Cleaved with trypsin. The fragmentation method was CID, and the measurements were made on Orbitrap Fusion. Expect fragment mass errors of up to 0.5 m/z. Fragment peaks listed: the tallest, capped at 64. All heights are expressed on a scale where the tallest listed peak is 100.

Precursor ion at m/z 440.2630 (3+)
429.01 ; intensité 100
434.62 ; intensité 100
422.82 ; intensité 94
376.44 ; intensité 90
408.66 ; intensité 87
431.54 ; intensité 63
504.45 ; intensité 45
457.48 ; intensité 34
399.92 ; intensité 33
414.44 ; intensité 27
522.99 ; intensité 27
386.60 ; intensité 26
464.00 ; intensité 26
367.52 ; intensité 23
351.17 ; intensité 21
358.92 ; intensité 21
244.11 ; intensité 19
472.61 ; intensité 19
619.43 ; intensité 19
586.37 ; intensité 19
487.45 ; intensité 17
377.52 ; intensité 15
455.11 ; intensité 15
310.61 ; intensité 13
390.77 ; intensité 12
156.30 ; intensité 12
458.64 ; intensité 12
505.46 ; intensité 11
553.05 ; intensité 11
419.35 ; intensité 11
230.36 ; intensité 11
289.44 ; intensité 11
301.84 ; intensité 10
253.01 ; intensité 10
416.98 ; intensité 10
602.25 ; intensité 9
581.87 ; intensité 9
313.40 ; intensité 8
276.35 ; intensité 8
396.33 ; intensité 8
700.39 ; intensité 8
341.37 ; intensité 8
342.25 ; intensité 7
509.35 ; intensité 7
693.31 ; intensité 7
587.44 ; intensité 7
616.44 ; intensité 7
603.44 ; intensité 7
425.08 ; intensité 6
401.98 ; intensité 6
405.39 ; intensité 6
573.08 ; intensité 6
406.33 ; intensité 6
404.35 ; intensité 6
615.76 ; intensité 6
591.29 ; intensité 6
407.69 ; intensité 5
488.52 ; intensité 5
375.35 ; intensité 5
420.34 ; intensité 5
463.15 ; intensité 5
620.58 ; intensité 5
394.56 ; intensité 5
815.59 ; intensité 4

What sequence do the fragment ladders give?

Since the precursor at m/z 440.2630 has charge 3+, its neutral mass is 1317.767 Da.

The y-ion series, read from the C-terminus, with a start of 19.018 (water plus a proton):
y1 376.44: +357.42 = K(+229.16)
y2 504.45: +128.01 = Q
y3 619.43: +114.98 = D
The last y ion falls 699.34 short of MH+, which corresponds to a gap (residues unknown)

b ions: N-terminus first, starting mass one proton (1.007):
b2 457.48: +456.47 = a gap, perhaps K(+229.16) + V
b3 586.37: +128.89 = E
b4 700.39: +114.02 = N
b5 815.59: +115.20 = D
The last b ion falls 485.17 short of MH+ minus water, which corresponds to a gap, perhaps K(+229.16) + Q

Putting the steps together: {456.47}ENDQK[TMT6plex]. This is not a full sequence.

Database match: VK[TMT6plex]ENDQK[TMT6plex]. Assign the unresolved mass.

456.47 Da is VK[TMT6plex], whose residues add up to 456.326.
The whole peptide comes to 1317.766 Da, against 1317.767 measured.

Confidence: strong, 85%
Peak labels: {"y_2++": 253.01, "y_4++": 367.52, "y_1+": 376.44, "y_1+ M+1": 377.52, "b_5++": 408.66, "y_5-H2O++": 422.82, "y_5++": 431.54, "parent-H2O+++": 434.62, "b_2+": 457.48, "b_2+ M+1": 458.64, "b_6++": 472.61, "y_2-NH3+": 487.45, "y_2-NH3+ M+1": 488.52, "y_2+": 504.45, "y_2+ M+1": 505.46, "b_3+": 586.37, "b_3+ M+1": 587.44, "y_3+": 619.43, "y_3+ M+1": 620.58, "b_4+": 700.39, "b_5+": 815.59}